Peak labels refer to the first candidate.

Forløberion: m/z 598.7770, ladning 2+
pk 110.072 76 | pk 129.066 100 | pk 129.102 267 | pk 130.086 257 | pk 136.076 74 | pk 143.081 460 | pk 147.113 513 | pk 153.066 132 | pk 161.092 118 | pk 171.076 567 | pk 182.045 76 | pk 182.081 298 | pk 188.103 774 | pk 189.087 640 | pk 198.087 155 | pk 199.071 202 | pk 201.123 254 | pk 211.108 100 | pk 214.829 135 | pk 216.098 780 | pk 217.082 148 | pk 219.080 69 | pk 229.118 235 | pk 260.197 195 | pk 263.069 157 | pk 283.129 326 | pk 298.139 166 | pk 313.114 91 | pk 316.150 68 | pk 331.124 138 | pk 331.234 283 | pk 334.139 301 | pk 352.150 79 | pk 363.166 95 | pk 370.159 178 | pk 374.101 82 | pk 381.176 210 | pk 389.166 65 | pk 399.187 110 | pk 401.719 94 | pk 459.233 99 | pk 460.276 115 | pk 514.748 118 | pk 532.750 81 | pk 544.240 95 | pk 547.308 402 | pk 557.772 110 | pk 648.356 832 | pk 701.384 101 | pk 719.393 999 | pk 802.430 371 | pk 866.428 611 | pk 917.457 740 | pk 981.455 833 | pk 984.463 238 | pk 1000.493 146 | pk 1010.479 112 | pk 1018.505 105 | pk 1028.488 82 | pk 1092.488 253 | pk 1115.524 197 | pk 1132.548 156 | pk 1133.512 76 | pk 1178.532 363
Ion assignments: 129.102 is y1-H2O, 130.086 is y1-NH3, 147.113 is y1, 161.092 is internal TS-CO, 171.076 is internal TS-H2O, 188.103 is a2, 189.087 is internal TS, 198.087 is b2-H2O, 199.071 is b2-NH3, 216.098 is b2, 217.082 is internal TD, 219.080 is internal M(ox)A, 260.197 is y2, 263.069 is internal DM(ox), 313.114 is b3-H2O, 331.124 is b3, 331.234 is y3, 389.166 is internal ATSE, 460.276 is y4, 532.750 is y10-H2O 2+, 547.308 is y5, 648.356 is y6, 701.384 is y7-H2O, 719.393 is y7, 802.430 is y8-CH4SO, 866.428 is y8, 917.457 is y9-CH4SO, 981.455 is y9, 1018.505 is y10-CH4SO
Putative peptide: NTDM(ox)ATSEALK 0.99
Formula: C47H81N13O21S | Explained intensity: 65% | Cleavages seen: 9 of 10 | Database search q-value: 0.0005 | Protein: Dynamin-1-like protein (DNM1L, O00429) | Precursor neutral mass: 1195.539 Da | Specificity: one end was not made by the enzyme | Residues the ladder does not order: N1-T2

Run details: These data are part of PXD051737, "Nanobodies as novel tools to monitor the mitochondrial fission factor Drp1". Taxonomy: Homo sapiens. Sample details: strain: U2OS; material: cell lysate pull-down (bound fraction); extract: nanotrap immunoprecipitation. Protease: trypsin. These spectra were measured on Q Exactive HF. The peak lists were processed by MaxQuant, which moves fragments of known charge to their 1+ m/z.